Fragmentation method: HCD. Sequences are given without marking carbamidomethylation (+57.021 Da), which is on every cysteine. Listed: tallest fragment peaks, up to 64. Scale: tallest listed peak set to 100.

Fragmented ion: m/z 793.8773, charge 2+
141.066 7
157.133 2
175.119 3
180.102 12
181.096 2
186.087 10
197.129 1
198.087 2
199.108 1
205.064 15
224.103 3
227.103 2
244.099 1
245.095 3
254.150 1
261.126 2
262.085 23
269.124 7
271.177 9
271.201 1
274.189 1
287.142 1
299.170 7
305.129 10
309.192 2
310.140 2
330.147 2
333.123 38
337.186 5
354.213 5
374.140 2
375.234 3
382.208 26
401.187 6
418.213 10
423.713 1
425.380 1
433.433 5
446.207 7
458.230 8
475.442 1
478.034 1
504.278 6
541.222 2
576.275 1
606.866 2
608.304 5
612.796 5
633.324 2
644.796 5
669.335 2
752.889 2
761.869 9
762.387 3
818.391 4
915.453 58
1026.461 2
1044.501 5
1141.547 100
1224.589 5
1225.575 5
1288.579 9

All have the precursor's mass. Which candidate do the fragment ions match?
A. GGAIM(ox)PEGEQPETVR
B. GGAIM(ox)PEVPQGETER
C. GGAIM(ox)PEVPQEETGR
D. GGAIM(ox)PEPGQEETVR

D, which is GGAIM(ox)PEPGQEETVR.

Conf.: secure
Labelled peaks:
- 175.119: y1
- 186.087: b3
- 199.108: internal PE-28
- 227.103: internal PE
- 245.095: internal M(ox)P
- 261.126: internal IM(ox)
- 271.177: a4
- 274.189: y2
- 299.170: b4
- 374.140: internal M(ox)PE
- 375.234: y3
- 382.208: b5-64
- 401.187: y7-17^2+
- 418.213: a5
- 446.207: b5
- 458.230: y8^2+
- 504.278: y4
- 541.222: internal PGQEE
- 608.304: b7-64
- 612.796: y11-64^2+
- 633.324: y5
- 644.796: y11^2+
- 818.391: y7
- 915.453: y8
- 1044.501: y9
- 1141.547: y10
- 1224.589: y11-64
- 1288.579: y11